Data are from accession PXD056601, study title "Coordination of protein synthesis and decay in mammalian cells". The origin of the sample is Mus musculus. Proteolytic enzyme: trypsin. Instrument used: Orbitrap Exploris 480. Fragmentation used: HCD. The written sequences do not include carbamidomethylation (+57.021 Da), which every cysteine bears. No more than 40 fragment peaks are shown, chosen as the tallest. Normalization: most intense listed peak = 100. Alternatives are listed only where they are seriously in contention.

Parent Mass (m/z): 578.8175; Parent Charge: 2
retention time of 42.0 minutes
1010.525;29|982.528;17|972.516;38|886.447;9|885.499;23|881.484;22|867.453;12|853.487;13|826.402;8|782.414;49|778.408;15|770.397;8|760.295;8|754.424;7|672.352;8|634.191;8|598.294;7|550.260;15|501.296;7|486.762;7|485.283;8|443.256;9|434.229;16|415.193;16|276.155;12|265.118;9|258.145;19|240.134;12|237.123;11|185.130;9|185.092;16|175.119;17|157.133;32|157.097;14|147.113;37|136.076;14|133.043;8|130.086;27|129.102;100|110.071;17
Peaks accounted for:
129.102  y1-H2O
130.086  y1-NH3
147.113  y1
157.133  a2
185.130  b2
258.145  y2-H2O
276.155  y2
485.283  b5
486.762  y9++
672.352  y6
754.424  a8
782.414  b8
853.487  a9
881.484  b9
972.516  y9
982.528  a10
1010.525  b10
Likeliest peptide: ALSGRPAEVEK
Est. probability: 0.99
Precursor mass error: -3.7 ppm
Backbone bonds with an ion: 5 of 10
Protein match: Endoplasmic reticulum mannosyl-oligosaccharide 1,2-alpha-mannosidase (Man1b1, A2AJ15)
Location: 76-86
Protein's organism: Mus musculus
Observed mass: 1155.620 Da
Residues the ladder does not order: A1-L2, S3-R5, P6-E8